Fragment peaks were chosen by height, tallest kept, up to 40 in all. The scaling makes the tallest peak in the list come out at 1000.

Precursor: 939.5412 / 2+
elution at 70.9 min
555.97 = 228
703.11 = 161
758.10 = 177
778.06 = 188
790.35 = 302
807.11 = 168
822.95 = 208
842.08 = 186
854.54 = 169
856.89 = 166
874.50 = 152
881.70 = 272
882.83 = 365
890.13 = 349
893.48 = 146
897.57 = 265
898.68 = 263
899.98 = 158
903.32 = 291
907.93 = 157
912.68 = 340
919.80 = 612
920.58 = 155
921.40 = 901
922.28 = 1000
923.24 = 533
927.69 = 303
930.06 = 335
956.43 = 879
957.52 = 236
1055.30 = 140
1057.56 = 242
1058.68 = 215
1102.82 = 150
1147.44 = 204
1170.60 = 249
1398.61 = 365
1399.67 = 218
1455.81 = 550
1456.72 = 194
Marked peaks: [(956.43, "y10"), (1057.56, "y11 +T"), (1170.60, "y12 +L"), (1398.61, "y14 +PM"), (1455.81, "y15 +G"), (778.06, "y16(2+) +V"), (882.83, "y18(2+) +PL"), (922.28, "b9"), (930.06, "prec-18(2+)"), (923.24, "b9 13C"), (957.52, "y10 13C"), (1399.67, "y14 13C")]
Peptide call: LPLVGPMLTPPVSATSVAK 90%
Chemical formula: C86H148N20O24S
Monoisotopic mass: 1877.0696 Da
Mass error: -0.9 ppm
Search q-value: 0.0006
Neutral mass: 1877.068 Da
Order not shown by the fragments: P2-L3, P6-M7, P10-K19

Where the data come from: Protease: trypsin. The method of fragmentation was CID. Low-resolution MS/MS; allow 0.5 m/z on fragment masses.